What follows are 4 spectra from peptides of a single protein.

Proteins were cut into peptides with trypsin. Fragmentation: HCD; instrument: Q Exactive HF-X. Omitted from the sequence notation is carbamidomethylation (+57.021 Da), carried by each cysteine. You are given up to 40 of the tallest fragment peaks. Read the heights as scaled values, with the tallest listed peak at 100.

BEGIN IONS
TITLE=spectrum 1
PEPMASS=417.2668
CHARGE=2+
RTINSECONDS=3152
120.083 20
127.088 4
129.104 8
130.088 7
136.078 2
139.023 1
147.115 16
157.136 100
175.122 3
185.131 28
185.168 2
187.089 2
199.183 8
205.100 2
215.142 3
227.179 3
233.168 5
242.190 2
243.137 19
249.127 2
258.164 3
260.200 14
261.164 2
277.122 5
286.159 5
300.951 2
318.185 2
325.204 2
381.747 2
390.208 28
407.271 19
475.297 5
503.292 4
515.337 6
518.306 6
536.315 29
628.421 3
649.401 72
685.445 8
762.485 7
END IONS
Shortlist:
1. ALIEFIK (prob. 0.99)
Assigned peaks: 157.136: a2; 649.401: y5; 536.315: y4; 390.208: internal IEF; 185.131: b2; 120.083: imm. F; 407.271: y3; 243.137: internal IE; 147.115: y1; 260.200: y2; 199.183: internal LI-CO; 129.104: y1-H2O; 130.088: y1-NH3; 762.485: y6; 518.306: y4-H2O; 277.122: internal EF; 233.168: internal FI-CO; 503.292: internal LIEF; 215.142: internal IE-CO; 227.179: internal LI; 325.204: y5^2; 261.164: internal FI; 242.190: y2-H2O; 249.127: internal EF-CO; 381.747: y6^2

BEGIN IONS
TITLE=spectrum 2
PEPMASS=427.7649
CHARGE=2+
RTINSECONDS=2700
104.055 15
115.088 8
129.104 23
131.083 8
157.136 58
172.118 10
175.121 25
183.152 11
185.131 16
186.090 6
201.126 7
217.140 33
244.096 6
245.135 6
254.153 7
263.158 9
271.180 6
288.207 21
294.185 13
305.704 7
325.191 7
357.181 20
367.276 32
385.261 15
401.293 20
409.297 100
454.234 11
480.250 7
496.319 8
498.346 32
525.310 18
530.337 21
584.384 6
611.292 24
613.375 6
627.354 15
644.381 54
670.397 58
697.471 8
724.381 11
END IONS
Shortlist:
1. ALGDIPLR (prob. 0.99)
Assigned peaks: 157.136: a2; 670.397: y6; 498.346: y4; 175.121: y1; 288.207: y2; 357.181: b4; 185.131: b2; 385.261: y3; 271.180: y2-NH3; 613.375: y5
Likely also present: VKAEPINELLR [z=3] - 401.293: y3; 525.310: b5; 530.337: y4; 644.381: y5

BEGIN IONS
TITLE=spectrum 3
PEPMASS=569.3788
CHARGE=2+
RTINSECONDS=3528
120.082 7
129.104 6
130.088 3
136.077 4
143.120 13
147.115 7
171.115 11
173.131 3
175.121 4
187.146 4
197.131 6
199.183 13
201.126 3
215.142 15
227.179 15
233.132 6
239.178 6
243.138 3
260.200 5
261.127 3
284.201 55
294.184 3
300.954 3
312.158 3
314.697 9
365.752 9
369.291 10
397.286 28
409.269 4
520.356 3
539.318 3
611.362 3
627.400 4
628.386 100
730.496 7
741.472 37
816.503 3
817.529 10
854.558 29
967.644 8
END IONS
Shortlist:
1. GIIIIPLSGVR (prob. 0.99)
Assigned peaks: 628.386: y6; 284.201: b3; 741.472: y7; 854.558: y8; 397.286: b4; 227.179: internal II; 199.183: internal II-CO; 143.120: a2; 171.115: b2; 369.291: a4; 314.697: y6^2; 967.644: y9; 175.121: y1; 173.131: internal LS-CO; 201.126: internal LS; 611.362: y6-NH3

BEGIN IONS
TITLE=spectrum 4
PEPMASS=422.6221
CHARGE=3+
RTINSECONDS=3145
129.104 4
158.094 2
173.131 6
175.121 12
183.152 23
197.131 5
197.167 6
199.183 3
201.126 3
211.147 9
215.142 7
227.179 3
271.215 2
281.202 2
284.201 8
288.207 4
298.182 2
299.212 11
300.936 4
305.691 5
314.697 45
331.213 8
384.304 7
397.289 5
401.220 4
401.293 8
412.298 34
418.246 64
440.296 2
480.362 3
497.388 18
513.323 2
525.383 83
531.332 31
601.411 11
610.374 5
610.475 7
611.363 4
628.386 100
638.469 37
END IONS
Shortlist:
1. KGIIIIPLSGVR (prob. 0.99)
Assigned peaks: 628.386: y6; 525.383: b5; 418.246: y4; 314.697: y6^2; 638.469: b6; 412.298: b4; 531.332: y5; 183.152: internal IP-CO; 497.388: a5; 175.121: y1; 299.212: b3; 211.147: internal IP; 331.213: y3; 284.201: internal GII; 610.475: a6; 384.304: a4; 173.131: internal LS-CO; 397.289: internal GIII; 305.691: y6-H2O^2; 610.374: y6-H2O; 611.363: y6-NH3; 401.220: y4-NH3; 201.126: internal LS; 227.179: internal II; 199.183: internal II-CO; 298.182: internal PLS; 271.215: a3; 513.323: y5-H2O; 281.202: b3-H2O; 158.094: y1-NH3

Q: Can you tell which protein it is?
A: Transcription-repair-coupling factor (mfd, A0AAW8R9C1, Carnobacterium divergens).

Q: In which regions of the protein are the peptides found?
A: KGIIIIPLSGVR (114-125), GIIIIPLSGVR (115-125), ALIEFIK (1090-1096), ALGDIPLR (1122-1129).

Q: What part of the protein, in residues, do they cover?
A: 27 of the 1177 residues, or 2%.